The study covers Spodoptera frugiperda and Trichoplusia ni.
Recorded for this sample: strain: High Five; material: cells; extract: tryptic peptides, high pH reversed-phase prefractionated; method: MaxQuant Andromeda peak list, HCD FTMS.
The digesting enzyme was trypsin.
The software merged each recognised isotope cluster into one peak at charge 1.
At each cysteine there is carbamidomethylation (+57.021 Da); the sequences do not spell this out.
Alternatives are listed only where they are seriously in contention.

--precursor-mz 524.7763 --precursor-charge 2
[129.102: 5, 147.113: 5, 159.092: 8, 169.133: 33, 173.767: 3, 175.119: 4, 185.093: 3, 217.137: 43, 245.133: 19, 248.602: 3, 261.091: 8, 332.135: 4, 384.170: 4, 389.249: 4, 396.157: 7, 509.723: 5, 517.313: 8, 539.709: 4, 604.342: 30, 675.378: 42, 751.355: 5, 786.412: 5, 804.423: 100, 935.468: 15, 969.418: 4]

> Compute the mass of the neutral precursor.
First m/z − 1.00728, then × 2: 1047.538 Da.

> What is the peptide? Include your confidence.
  LMEASGATLR, 99%

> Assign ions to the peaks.
804.423 y8, 217.137 a2, 675.378 y7, 604.342 y6, 245.133 b2, 935.468 y9, 517.313 y5, 261.091 internal-ME, 786.412 y8-H2O, 175.119 y1, 389.249 y3

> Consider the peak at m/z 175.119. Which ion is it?
m/z 175.119 corresponds to y1, i.e. the last residue (R), charge 1+.

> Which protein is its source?
Dedicator of cytokinesis protein 3 isoform X1 (LOC118262119, A0A9R0CTU7, Spodoptera frugiperda), residues 542 to 551; number of other genes with the same peptide: 3.